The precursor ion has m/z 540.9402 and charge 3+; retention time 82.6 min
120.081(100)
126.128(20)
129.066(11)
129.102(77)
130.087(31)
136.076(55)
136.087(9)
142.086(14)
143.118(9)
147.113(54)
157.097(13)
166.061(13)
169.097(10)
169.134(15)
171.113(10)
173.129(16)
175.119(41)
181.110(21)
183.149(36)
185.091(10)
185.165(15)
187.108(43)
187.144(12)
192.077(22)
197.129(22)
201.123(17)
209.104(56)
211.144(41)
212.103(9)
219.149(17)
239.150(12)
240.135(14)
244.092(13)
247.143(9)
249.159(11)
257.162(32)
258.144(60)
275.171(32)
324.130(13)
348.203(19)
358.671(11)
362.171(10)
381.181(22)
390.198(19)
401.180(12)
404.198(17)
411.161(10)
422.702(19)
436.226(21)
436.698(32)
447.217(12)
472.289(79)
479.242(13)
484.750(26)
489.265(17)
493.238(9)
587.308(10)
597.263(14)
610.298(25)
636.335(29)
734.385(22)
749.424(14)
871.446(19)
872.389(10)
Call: AHDSK[+58.0055]FQIFVDQK (fair, 75%) or none of these (speculative, 25%)
Observed mass: 1619.799 Da
Marked peaks: [(147.113, "y1"), (275.171, "y2"), (390.198, "y3"), (489.265, "y4"), (636.335, "y5"), (749.424, "y6"), (209.104, "b2"), (324.130, "b3"), (411.161, "b4"), (597.263, "b5"), (872.389, "b7"), (436.698, "b7++"), (493.238, "b8++"), (129.102, "y1-H2O"), (130.087, "y1-NH3"), (257.162, "y2-H2O"), (258.144, "y2-NH3"), (181.110, "a2"), (362.171, "int FVD"), (120.081, "F immonium")]

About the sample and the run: The study covers Caenorhabditis elegans and Homo sapiens. Digested with trypsin. Fragmentation by HCD; spectra measured on Q Exactive HF.